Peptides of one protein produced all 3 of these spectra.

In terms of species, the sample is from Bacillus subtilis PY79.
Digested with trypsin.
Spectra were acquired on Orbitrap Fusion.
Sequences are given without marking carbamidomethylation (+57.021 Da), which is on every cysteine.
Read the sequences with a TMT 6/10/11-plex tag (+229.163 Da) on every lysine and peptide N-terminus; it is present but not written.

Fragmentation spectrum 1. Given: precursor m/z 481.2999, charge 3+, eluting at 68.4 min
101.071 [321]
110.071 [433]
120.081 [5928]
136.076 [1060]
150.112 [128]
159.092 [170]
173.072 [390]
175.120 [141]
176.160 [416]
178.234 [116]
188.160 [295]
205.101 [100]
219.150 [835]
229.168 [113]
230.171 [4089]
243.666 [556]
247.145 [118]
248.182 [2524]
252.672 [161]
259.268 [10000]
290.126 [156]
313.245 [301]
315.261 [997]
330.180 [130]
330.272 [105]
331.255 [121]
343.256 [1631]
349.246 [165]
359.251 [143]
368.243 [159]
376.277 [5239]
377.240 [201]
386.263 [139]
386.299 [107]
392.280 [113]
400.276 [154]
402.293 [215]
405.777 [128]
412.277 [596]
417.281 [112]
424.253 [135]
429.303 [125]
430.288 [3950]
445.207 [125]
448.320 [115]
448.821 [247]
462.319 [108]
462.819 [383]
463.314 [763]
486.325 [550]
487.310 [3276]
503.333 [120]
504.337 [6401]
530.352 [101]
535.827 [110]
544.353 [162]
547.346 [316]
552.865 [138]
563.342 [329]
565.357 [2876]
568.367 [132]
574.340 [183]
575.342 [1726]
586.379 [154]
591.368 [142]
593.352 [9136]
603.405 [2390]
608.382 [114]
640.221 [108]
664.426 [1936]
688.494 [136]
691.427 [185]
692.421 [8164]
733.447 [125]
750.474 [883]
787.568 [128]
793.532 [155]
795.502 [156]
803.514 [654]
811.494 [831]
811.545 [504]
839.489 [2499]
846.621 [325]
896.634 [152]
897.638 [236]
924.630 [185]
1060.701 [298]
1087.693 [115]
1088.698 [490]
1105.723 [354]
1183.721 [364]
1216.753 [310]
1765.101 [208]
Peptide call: ISYVFVQK (confidence 99%)
Fragment annotation:
ion	m/z
immonium Q	101.071
immonium F	120.081
immonium Y	136.076
internal-VF-28	219.150
cleaved tag	230.171
internal-VF	247.145
y2(2+)	252.672
a1	315.261
b1	343.256
y1-17	359.251
y1	376.277
a2	402.293
b2-18	412.277
b2	430.288
y2-18	486.325
y2-17	487.310
y2	504.337
a3	565.357
b3-18	575.342
y3-17	586.379
b3	593.352
y3	603.405
a4	664.426
b4	692.421
y4-17	733.447
y4	750.474
a5	811.494
b5	839.489

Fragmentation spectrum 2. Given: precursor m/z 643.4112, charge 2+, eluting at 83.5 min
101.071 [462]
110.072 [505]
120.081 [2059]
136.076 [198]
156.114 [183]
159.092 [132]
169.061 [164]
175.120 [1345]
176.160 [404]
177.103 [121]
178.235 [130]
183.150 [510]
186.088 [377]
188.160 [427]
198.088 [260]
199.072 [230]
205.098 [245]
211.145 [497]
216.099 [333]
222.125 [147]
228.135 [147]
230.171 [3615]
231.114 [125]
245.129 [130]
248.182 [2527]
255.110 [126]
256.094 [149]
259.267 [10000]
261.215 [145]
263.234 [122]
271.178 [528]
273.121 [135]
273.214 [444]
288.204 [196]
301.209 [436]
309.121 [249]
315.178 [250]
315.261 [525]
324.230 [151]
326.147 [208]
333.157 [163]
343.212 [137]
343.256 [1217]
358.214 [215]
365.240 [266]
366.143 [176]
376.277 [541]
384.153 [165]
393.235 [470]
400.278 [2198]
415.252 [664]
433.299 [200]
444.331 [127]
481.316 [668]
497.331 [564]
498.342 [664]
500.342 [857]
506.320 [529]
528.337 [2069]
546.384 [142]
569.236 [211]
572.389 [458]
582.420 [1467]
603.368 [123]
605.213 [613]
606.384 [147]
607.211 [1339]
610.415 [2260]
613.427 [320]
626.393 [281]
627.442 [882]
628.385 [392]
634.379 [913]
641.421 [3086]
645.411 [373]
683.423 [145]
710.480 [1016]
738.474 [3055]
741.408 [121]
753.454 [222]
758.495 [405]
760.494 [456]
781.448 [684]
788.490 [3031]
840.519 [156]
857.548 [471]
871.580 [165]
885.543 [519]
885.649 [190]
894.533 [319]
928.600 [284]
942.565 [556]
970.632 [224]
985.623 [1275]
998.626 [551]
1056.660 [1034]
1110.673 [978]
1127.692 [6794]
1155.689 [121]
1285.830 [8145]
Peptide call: AGGIIFPIIR (confidence 99%)
Fragment annotation:
ion	m/z
immonium F	120.081
y1	175.120
internal-GGI	228.135
cleaved tag	230.171
y2-17	271.178
a1	273.214
y2	288.204
b1	301.209
internal-PII	324.230
internal-IFP	358.214
b3	415.252
y4-17	481.316
y4	498.342
a4	500.342
b4	528.337
a5	613.427
y5-17	628.385
b5	641.421
y5	645.411
y6	758.495
a6	760.494
b6	788.490
a7	857.548
y7	871.580
b7	885.543
y8	928.600
a8	970.632
y9	985.623
b8	998.626
precursor	1285.830

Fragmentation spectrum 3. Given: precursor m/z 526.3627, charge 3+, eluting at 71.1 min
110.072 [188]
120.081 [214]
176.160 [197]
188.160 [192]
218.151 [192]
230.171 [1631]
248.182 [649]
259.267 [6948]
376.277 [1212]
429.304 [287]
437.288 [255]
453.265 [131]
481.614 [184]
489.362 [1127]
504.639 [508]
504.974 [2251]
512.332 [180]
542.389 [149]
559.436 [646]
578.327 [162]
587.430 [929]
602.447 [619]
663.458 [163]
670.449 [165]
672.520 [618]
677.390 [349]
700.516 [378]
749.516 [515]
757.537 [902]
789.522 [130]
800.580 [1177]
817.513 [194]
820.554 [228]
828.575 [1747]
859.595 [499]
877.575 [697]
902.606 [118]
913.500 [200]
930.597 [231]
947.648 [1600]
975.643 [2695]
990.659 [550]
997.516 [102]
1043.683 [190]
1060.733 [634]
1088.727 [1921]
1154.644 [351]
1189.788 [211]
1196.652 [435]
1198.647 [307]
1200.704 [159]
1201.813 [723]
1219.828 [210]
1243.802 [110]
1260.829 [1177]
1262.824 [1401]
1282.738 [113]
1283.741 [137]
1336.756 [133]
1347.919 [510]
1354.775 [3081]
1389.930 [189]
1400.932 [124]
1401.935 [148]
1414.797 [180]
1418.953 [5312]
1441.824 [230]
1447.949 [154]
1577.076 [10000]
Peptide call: KIGAFLLK (confidence 99%)
Fragment annotation:
ion	m/z
immonium F	120.081
cleaved tag	230.171
y1	376.277
y2	489.362
a1	559.436
b1	587.430
y3	602.447
a2	672.520
b2	700.516
y4	749.516
b3	757.537
a4	800.580
y5	820.554
b4	828.575
y6	877.575
a5	947.648
b5	975.643
y7	990.659
a6	1060.733
b6	1088.727
b7	1201.813
precursor	1577.076

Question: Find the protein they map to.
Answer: Putative malate transporter YflS (yflS, O34726).

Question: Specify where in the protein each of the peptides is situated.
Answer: ISYVFVQK (115-122), AGGIIFPIIR (152-161), KIGAFLLK (178-185).

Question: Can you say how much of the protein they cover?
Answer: 26 of the 478 residues, or 5%.